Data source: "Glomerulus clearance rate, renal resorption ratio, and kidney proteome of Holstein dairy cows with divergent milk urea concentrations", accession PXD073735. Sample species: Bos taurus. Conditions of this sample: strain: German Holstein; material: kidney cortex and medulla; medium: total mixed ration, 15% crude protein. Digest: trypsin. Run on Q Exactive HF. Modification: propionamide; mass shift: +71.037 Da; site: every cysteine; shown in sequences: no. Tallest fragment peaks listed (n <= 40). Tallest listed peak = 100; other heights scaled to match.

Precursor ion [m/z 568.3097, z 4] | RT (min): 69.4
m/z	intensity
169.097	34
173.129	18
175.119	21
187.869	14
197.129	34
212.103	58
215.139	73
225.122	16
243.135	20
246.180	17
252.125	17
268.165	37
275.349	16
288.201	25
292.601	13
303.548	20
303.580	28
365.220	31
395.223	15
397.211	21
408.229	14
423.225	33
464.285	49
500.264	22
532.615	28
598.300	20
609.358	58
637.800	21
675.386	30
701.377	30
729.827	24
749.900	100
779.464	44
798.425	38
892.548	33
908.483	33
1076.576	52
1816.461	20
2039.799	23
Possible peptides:
1. PAVPVPNPPPIDPASLEEFKR (0.99)
Precursor error: -0.4 ppm
Backbone bonds with an ion: 10 of 20
From protein: Plasmalemma vesicle associated protein (PLVAP, Q3ZC85)
Location: 403-423
Organism: Bos taurus
Precursor neutral mass: 2269.210 Da
Order not fixed by the main ion series: P1-A2, P6-N7, P10-D12, P13-A14, S15-K20
Interpreted peaks:
ion	m/z
y13++	749.900
LE-CO internal	215.139
PN internal	212.103
y9+	1076.576
b5+	464.285
y14++	798.425
b3+	268.165
VP internal	197.129
b2+	169.097
y7+	908.483
PPID internal	423.225
b4+	365.220
y12++	701.377
b7+	675.386
y14+++	532.615
y13+++	500.264
IDPA internal	397.211
y1+	175.119
LE internal	243.135
LE-H2O internal	225.122